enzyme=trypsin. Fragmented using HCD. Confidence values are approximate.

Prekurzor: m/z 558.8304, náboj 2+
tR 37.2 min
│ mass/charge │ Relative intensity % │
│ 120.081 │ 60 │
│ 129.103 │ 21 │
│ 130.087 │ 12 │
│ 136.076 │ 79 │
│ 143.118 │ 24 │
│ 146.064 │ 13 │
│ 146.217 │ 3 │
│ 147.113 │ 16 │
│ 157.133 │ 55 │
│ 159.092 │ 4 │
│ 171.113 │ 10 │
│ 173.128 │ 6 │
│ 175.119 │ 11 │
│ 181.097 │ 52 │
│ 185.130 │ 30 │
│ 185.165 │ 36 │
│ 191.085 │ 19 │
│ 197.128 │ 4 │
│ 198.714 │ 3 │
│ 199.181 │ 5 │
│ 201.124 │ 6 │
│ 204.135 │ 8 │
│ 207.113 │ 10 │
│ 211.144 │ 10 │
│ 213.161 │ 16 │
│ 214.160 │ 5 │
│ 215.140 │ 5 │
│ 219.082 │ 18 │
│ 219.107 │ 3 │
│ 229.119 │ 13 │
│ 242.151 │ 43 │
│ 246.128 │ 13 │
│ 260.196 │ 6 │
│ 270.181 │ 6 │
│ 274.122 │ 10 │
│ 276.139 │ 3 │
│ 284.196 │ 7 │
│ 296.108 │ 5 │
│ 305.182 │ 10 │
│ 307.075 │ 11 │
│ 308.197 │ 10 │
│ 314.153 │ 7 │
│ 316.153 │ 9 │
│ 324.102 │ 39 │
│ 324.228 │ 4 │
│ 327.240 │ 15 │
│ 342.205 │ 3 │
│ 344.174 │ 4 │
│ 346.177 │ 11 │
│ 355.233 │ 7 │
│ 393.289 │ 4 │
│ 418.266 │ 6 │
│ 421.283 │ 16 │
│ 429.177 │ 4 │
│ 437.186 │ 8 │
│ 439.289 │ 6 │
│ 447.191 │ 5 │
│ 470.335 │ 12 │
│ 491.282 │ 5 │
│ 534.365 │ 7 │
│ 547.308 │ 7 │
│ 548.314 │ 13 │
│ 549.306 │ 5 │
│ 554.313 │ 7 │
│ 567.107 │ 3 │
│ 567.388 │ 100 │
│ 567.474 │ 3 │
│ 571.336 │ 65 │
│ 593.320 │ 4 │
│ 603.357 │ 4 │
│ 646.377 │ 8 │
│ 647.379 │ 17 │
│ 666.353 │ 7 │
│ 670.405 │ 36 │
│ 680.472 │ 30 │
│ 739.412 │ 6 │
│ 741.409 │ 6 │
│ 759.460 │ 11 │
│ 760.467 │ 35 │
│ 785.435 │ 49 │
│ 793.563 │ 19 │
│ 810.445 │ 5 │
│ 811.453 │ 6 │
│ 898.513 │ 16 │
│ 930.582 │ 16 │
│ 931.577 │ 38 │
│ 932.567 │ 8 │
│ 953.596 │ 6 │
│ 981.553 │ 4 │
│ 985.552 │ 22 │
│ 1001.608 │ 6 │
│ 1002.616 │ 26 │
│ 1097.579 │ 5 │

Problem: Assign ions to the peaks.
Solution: 147.11 = y1, 260.20 = y2, 470.34 = y4, 567.39 = y5, 284.20 = y5 2+, 680.47 = y6, 793.56 = y7, 953.60 = y8, 324.10 = b2, 437.19 = b3, 129.10 = y1-H2O, 130.09 = y1-NH3, 296.11 = a2, 308.20 = internal LPP, 324.23 = internal ILP, 421.28 = internal ILPP, 136.08 = imm Y

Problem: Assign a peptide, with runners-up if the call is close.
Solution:
- YC(+57.02)ILPPLIK (very strong, 99%)
Likely also present: LAGILVELTGK, charge 2, m/z 557.35; its peaks: 185.13 = b2, 204.14 = y2, 242.15 = b3, 305.18 = y3, 355.23 = b4, 418.27 = y4, 547.31 = y5, 646.38 = y6, 759.46 = y7